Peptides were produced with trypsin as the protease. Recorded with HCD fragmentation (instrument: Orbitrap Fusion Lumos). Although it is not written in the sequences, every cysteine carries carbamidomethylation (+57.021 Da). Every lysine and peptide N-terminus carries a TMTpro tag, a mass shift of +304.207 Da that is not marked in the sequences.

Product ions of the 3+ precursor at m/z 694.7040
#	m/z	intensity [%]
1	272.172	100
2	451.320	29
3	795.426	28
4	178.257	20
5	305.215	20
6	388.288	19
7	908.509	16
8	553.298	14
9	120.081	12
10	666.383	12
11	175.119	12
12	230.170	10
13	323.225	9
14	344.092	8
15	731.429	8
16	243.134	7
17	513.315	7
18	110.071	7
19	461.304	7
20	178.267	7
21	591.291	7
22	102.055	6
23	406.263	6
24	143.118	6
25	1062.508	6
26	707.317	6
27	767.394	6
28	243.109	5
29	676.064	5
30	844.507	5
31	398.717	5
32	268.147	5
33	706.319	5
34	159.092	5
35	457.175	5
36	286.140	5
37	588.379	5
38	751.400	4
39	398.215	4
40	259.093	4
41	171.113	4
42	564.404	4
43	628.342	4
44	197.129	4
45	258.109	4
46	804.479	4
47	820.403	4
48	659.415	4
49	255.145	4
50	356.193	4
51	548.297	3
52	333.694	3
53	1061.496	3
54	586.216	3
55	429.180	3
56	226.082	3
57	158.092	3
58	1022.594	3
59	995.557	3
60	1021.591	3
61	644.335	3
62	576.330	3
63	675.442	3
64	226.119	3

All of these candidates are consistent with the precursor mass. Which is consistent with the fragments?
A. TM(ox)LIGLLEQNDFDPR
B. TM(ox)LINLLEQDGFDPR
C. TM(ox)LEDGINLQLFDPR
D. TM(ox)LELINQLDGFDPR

Choice D, TM(ox)LELINQLDGFDPR. Matched ions (b and y): 5 for A, 7 for B, 7 for C and 12 for D.

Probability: 0.99
Interpreted peaks:
y2	272.172
b4	795.426
tag ion	305.215
b5	908.509
b2	553.298
imm F	120.081
b3	666.383
y1	175.119
b4-CH4SO	731.429
internal LE	243.134
y5	591.291
imm E	102.055
b1	406.263
internal NQ	243.109
b5-CH4SO	844.507
y6	706.319
internal LDG	286.140
y2-NH3	255.145
internal INQ	356.193
y9	1061.496
y1-NH3	158.092
b6 13C	1022.594
b6	1021.591
y11^2	644.335